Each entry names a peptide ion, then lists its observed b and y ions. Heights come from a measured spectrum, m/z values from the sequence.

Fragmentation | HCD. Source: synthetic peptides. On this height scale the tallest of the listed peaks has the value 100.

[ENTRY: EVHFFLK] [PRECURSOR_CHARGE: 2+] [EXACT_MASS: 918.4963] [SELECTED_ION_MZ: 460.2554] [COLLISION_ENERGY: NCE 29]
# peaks
147.113;73 [y1],
229.118;6 [b2],
260.197;32 [y2],
346.200;100 [y5++],
366.177;28 [b3],
395.734;17 [y6++],
407.265;33 [y3],
513.246;19 [b4],
554.334;57 [y4],
660.314;21 [b5],
691.393;49 [y5],
773.398;8 [b6]

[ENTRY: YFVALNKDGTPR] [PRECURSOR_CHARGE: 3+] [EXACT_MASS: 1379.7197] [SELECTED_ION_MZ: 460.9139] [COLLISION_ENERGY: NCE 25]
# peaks
136.589;1 [y2++],
175.119;1 [y1],
272.172;2 [y2],
311.139;19 [b2],
337.185;2 [y6++],
373.219;1 [y3],
394.206;6 [y7++],
410.207;2 [b3],
430.241;6 [y4],
450.749;12 [y8++],
476.250;1 [b8++],
481.245;1 [b4],
486.267;37 [y9++],
535.801;100 [y10++],
545.268;9 [y5],
594.329;1 [b5],
609.336;32 [y11++],
673.363;3 [y6],
708.372;1 [b6],
787.406;4 [y7],
900.490;2 [y8],
971.527;1 [y9]

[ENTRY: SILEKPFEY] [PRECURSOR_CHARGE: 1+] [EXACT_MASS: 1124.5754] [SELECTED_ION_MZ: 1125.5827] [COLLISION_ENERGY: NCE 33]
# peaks
201.123;89 [b2],
311.124;6 [y2],
314.207;100 [b3],
443.250;44 [b4],
458.192;7 [y3],
555.245;55 [y4],
571.345;8 [b5],
668.398;12 [b6],
683.340;42 [y5],
812.383;7 [y6],
815.466;7 [b7],
925.467;7 [y7],
944.509;12 [b8]

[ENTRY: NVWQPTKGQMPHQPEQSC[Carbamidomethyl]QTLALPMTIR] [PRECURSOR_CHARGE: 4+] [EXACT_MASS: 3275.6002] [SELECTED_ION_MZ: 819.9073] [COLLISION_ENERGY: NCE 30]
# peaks
175.119;25 [y1],
214.119;18 [b2],
309.176;15 [y5++],
400.198;14 [b3],
520.291;7 [y4],
617.344;100 [y5],
730.428;30 [y6],
766.875;13 [b13++],
801.465;67 [y7],
879.923;11 [b15++],
914.549;20 [y8],
943.952;12 [b16++],
963.460;6 [b25+++],
987.468;13 [b17++],
1005.498;12 [y17++],
1067.483;17 [b18++],
1182.036;8 [b20++]

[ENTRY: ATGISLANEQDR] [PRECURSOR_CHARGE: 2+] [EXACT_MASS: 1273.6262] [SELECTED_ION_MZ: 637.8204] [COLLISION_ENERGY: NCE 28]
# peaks
173.092;16 [b2],
175.119;7 [y1],
230.114;9 [b3],
290.146;3 [y2],
343.198;15 [b4],
418.204;5 [y3],
423.209;2 [y7++],
430.230;7 [b5],
466.725;5 [y8++],
523.267;5 [y9++],
543.314;3 [b6],
547.247;9 [y4],
551.778;5 [y10++],
602.302;5 [y11++],
614.351;2 [b7],
661.290;31 [y5],
728.394;2 [b8],
732.327;56 [y6],
845.411;27 [y7],
932.443;100 [y8],
1045.527;3 [y9],
1102.549;17 [y10]